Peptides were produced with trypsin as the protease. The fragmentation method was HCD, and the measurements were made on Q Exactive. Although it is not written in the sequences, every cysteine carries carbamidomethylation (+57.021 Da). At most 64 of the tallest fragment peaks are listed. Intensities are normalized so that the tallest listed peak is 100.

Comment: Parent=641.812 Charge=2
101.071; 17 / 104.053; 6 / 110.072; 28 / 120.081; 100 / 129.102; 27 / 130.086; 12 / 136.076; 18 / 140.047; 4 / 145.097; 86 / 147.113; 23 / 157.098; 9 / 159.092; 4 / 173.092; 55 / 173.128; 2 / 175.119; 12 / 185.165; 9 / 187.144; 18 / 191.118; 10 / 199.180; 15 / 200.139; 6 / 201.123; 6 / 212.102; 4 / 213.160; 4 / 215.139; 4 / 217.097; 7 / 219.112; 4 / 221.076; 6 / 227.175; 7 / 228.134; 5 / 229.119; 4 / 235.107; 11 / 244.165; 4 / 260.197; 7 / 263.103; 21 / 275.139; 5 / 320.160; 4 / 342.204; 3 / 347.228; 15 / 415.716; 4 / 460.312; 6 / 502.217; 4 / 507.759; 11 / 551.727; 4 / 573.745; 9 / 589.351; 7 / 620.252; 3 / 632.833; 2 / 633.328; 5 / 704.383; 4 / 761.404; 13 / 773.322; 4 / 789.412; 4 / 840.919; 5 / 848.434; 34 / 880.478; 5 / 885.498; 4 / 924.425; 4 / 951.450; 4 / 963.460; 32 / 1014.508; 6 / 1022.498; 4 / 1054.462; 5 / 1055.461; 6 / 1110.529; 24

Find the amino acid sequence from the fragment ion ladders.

With m/z 641.812 and charge 2+, the precursor has a neutral mass of 1281.609 Da.

Here is the y series, read from the C-terminus and starting from water plus a proton (19.018):
y1 147.113: +128.095 = K
y2 260.197: +113.084 = L/I
y3 347.228: +87.031 = S
y4 460.312: +113.084 = L/I
y5 589.351: +129.039 = E
y6 704.383: +115.032 = D
y7 761.404: +57.021 = G
y8 848.434: +87.030 = S
y9 963.460: +115.026 = D
y10 1110.529: +147.069 = F
The last y ion falls 172.09 short of MH+, which corresponds to a gap that may be A + T (this step gives no order)

From a start of one proton (1.007), the b ions read from the N-terminal end:
b2 173.092: +172.085 = a gap that may be A + T (this step gives no order)
b3 320.160: +147.068 = F

So far the sequence reads (172.085 Da)FDSGDELSLK, with masses in place of the unread parts. L = Leu or Ile.

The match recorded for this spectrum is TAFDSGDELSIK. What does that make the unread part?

172.085: TA, 172.085 by calculation
Calculated mass 1281.609 Da; observed 1281.609 Da.

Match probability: 99%
Assigned peaks: y1 = 147.113; y2 = 260.197; y3 = 347.228; y4 = 460.312; y5 = 589.351; y6 = 704.383; y7 = 761.404; y8 = 848.434; y9 = 963.460; y10 = 1110.529; b2 = 173.092; b3 = 320.160; y1-H2O = 129.102; y1-NH3 = 130.086; y8-H2O²⁺ = 415.716; a2 = 145.097; int LS-CO = 173.128; int AF-CO = 191.118; int LS = 201.123; int AF = 219.112; int FD-CO = 235.107; int FD = 263.103; Imm-F = 120.081